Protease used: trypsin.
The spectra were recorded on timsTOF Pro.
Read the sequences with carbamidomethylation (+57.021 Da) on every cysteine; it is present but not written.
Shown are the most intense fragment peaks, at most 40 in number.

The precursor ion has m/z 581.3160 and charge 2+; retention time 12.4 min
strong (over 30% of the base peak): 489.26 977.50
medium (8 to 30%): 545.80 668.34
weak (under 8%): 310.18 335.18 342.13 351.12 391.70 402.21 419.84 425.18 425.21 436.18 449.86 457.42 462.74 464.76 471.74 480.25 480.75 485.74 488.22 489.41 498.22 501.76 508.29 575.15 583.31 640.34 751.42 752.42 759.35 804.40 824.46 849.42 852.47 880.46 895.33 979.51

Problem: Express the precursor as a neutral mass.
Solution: Using (m/z − 1.00728) × 2, the mass is 1160.617 Da.

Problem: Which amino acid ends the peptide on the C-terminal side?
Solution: The residue is lysine (K).

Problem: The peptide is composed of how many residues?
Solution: Its length is 10 residues.

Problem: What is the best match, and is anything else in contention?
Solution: ALPEDRGLYK - 99%

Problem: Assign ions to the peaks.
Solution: 310.18 = y2, 342.13 = int. PED, 480.25 = y8-H2O++, 480.75 = y8-NH3++, 489.26 = y8++, 545.80 = y9++, 668.34 = int. PEDRGL, 751.42 = y6, 852.47 = b8, 880.46 = y7, 977.50 = y8

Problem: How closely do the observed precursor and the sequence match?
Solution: Taking 581.3168 as the calculated m/z, the error equals -1.3 ppm.